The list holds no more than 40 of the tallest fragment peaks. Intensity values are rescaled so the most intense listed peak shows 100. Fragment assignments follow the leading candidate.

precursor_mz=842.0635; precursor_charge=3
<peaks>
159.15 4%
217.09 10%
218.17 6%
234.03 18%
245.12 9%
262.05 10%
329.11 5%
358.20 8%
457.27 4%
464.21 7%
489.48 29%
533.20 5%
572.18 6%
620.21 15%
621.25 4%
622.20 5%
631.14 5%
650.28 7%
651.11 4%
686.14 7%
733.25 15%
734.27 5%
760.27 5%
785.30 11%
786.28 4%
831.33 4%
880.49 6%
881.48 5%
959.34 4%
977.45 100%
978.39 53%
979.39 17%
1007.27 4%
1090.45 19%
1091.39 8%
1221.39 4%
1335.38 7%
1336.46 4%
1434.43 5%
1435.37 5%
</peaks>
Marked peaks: 533.20 is y5+, 620.21 is y6+, 733.25 is y7+, 977.45 is y9+, 489.48 is y9++, 1090.45 is y10+, 262.05 is b2+, 464.21 is b4+, 650.28 is b5+, 1007.27 is b8+, 1221.39 is b10+, 1335.38 is b11+, 1434.43 is b12+, 329.11 is y3-H2O+, 959.34 is y9-H2O+, 245.12 is b2-NH3+, 234.03 is a2+, 622.20 is a5+, 159.15 is imm(W), 621.25 is y6+ isotope, 734.27 is y7+ isotope, 978.39 is y9+ isotope, 1091.39 is y10+ isotope, 1336.46 is b11+ isotope, 1435.37 is b12+ isotope
What it could be:
1) NFSDWPEMVDNVIPFISGEEAK (99%)
Calculated monoisotopic mass: 2523.1628 Da
Precursor mass error: +2.3 ppm
Bonds covered: 11 of 21
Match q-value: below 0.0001
Neutral mass: 2523.169 Da
Order taken from the database: N1-F2, S3-D4, P6-M8, V9-D10, P14-F15, G18-K22

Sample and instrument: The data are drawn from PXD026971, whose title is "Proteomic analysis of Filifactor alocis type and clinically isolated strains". Taxonomy: Filifactor alocis. Recorded for this sample: material: cells; medium: fastidious anaerobe agar; time: 3 days; extract: tryptic digest (PreOmics iST). The protease used was trypsin. MS/MS on Orbitrap Fusion, fragmentation by HCD. Expect fragment mass errors of up to 0.5 m/z.